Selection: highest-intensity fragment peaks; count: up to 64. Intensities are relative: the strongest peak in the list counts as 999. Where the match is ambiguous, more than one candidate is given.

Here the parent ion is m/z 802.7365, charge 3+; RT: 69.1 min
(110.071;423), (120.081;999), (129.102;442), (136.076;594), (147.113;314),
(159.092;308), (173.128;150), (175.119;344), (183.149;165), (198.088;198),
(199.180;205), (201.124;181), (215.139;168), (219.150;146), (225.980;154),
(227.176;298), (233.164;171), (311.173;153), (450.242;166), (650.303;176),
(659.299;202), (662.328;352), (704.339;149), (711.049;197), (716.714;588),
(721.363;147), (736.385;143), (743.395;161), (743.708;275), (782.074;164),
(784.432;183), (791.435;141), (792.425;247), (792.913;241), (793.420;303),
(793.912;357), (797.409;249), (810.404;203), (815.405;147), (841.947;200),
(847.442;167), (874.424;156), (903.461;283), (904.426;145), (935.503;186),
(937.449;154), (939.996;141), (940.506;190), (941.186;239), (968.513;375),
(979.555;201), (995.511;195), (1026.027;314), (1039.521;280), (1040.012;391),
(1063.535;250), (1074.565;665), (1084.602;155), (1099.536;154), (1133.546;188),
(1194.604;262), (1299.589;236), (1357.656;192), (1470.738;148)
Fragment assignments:
- y(1) +R, 175.119
- y(3) +FQ, 450.242
- y(5) +PD, 662.328
- y(7) +GK, 847.442
- y(10) +AEF, 1194.604
- y(11) +Y, 1357.656
- y(12) +L, 1470.738
- y(13)^2 +I, 792.425
- y(14)^2 +V, 841.947
- y(16)^2 +PV, 939.996
- y(17)^2 +G, 968.513
- y(18)^2 +D, 1026.027
- y(19)^2 +P, 1074.565
- y(19)^3, 716.714
- imm F, 120.081
- imm Y, 136.076
Leading candidate: GSNPDGPVVILYAEFGKPDFQR
Reliability: 90%
Other possibilities: none found
Precursor error: -5.8 ppm
Bond coverage: 13 of 21
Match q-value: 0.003
Peptide ends: one end was not made by the enzyme
Residues whose order the peaks leave open: G1-N3, P7-V8, A13-F15, G16-K17, P18-D19, F20-Q21

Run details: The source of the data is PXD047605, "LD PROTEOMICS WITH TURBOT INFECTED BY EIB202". Sample origin: Scophthalmus maximus. Sample conditions: material: liver lipid droplets; time: 48 hours post-injection; treatment: PBS injection (control). The digestion used trypsin. Tandem mass spectra were obtained on Q Exactive HF by means of HCD fragmentation.